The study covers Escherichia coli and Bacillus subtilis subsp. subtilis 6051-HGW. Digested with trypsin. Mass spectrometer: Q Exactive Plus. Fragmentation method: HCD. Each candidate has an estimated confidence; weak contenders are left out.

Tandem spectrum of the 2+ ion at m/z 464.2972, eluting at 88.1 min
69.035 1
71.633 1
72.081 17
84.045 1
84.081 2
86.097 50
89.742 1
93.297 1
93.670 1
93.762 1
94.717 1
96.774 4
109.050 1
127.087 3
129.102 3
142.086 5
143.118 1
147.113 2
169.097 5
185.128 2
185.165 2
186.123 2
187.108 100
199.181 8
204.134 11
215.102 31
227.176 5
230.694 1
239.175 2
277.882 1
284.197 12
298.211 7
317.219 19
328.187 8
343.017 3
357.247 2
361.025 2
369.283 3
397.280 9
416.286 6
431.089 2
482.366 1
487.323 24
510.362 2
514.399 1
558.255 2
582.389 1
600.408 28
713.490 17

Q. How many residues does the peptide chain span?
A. 9 residues long.

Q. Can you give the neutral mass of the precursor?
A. Mass (neutral) 926.580 Da, computed as (m/z − 1.00728) × 2.

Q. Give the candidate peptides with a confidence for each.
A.
#1 DVILAVIGK (very high, 99%)

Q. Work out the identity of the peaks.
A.
| m/z | ion |
|---|---|
| 147.113 | y1 +K |
| 204.134 | y2 +G |
| 317.219 | y3 +I |
| 416.286 | y4 +V |
| 487.323 | y5 +A |
| 600.408 | y6 +L |
| 713.490 | y7 +I |
| 357.247 | y7++ |
| 215.102 | b2 +DV |
| 328.187 | b3 +I |
| 129.102 | y1-H2O |
| 186.123 | y2-H2O |
| 187.108 | a2 |
| 185.128 | LA internal |
| 199.181 | IL-CO internal |
| 227.176 | IL internal |
| 284.197 | LAV internal |
| 298.211 | ILA internal |
| 397.280 | VILA internal |
| 72.081 | Imm-V |
| 84.081 | Imm-K-NH3 |
| 86.097 | Imm-L/I |

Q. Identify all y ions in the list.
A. y1, y2, y3, y4, y5, y6 and y7.